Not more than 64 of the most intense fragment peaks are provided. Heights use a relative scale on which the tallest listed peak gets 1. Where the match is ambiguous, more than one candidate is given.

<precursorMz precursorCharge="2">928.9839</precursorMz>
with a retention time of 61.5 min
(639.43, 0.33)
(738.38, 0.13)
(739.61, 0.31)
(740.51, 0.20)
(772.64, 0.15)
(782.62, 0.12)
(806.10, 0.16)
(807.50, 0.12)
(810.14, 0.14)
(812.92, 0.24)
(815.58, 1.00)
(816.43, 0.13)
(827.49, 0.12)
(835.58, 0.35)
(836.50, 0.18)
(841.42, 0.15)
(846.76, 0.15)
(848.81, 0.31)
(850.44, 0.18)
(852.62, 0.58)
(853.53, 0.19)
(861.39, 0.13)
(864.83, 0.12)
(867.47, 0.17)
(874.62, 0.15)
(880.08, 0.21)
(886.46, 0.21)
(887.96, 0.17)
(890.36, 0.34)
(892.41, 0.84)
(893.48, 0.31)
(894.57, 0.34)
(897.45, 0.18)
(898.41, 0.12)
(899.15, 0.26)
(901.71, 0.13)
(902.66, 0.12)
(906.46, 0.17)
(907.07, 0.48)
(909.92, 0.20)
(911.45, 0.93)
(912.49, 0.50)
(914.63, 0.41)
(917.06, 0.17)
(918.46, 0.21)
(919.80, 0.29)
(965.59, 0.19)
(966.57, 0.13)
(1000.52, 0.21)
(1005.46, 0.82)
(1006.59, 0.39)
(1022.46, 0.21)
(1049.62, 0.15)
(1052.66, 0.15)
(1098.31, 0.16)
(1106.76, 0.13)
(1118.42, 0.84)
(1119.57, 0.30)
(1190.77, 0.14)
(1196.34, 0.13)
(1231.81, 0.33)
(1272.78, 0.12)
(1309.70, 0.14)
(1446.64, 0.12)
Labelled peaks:
m/z 835.58: y8+
m/z 892.41: y9+ +G
m/z 1005.46: y10+ +I
m/z 1118.42: y11+ +I
m/z 1231.81: y12+ +I
m/z 815.58: y16++
m/z 739.61: b7+
m/z 852.62: b8+ +I
m/z 965.59: b9+ +I
m/z 1022.46: b10+ +G
m/z 1309.70: b13+ +DDG
m/z 836.50: y8+ 13C
m/z 853.53: b8+ 13C
m/z 893.48: y9+ 13C
m/z 966.57: b9+ 13C
m/z 1006.59: y10+ 13C
m/z 1119.57: y11+ 13C
Rank 1: LNPSDVIIIGDDGSVSQK - highly likely
Elemental formula: C79H133N21O30
Precursor error: +0.3 ppm
Matched intensity: 42%
Backbone bonds with an ion: 7 of 17
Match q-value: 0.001
Precursor neutral mass: 1855.953 Da

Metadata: Biological source: Clostridioides difficile 050-P50-2011. Sample details: material: cells (cytoplasmic proteome); genotype: wild type; treatment: low iron; dose: 0.2 µM iron; time: exponential growth phase; medium: Clostridium difficile minimal medium (CDMM). The peptides come from proteins digested with trypsin. Fragment spectra were generated by CID and measured on LTQ Orbitrap Elite. Fragment m/z values are accurate only to about 0.5.